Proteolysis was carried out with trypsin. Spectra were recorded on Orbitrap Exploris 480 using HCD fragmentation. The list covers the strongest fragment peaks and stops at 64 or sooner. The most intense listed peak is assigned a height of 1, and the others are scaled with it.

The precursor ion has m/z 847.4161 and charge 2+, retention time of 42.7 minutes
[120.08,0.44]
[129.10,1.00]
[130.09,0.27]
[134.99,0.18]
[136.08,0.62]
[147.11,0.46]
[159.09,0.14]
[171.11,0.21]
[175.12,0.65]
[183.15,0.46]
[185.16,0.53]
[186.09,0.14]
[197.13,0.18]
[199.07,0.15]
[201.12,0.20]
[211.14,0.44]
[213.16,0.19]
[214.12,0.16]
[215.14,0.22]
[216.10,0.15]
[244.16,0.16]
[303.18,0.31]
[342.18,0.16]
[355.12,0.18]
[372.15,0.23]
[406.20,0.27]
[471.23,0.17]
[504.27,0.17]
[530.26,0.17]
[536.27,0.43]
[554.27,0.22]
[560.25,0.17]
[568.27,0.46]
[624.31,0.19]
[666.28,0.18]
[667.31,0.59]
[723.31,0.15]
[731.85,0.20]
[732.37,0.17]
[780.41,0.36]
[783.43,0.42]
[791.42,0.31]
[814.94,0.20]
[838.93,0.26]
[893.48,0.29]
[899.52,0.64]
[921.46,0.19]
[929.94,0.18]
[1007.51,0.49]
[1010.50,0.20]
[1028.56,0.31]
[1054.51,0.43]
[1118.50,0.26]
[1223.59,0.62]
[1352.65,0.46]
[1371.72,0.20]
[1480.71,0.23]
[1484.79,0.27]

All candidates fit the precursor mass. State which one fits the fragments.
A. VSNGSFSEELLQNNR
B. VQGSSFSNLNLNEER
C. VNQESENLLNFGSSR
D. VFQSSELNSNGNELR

Answer: C
How many b and y ions match? 1 for A, 1 for B, 13 for C and 1 for D.

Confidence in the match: 90%
Marked peaks: y1 (175.12), y4 (406.20), y6 (667.31), y7 (780.41), y8 (893.48), y9 (1007.51), y9²⁺ (504.27), y11 (1223.59), y12 (1352.65), y13 (1480.71), b2 (214.12), b3 (342.18), b4 (471.23), y13-H2O²⁺ (731.85), b9-NH3 (1010.50), internal-NQE (372.15), imm F (120.08)